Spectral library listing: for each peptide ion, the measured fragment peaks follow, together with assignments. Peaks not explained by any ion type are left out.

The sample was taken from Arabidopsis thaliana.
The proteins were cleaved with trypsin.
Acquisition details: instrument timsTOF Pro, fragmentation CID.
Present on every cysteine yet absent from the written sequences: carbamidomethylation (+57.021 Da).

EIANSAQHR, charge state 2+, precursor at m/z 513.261
215.142=4 [a2] / 312.186=6 [y2] / 383.689=10 [y7-NH3 2+] / 440.242=15 [y3]
448.747=6 [y8 2+] / 504.268=19 [parent-H2O 2+] / 511.277=16 [y4] / 581.292=3 [y5-NH3]
598.311=40 [y5] / 695.327=6 [y6-NH3] / 696.352=4 [b7-H2O] / 712.358=44 [y6]
766.366=17 [y7-NH3] / 783.400=100 [y7] / 896.482=3 [y8]
Match probability: 0.99

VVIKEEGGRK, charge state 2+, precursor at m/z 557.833
417.263=6 [y4] / 458.764=5 [y8 2+] / 508.305=5 [y9 2+] / 546.311=5 [y5]
549.322=6 [parent-NH3 2+] / 569.381=2 [b5] / 675.351=29 [y6] / 698.415=4 [b6]
803.454=38 [y7] / 916.536=17 [y8] / 1114.673=100 [parent]
Match probability: 0.99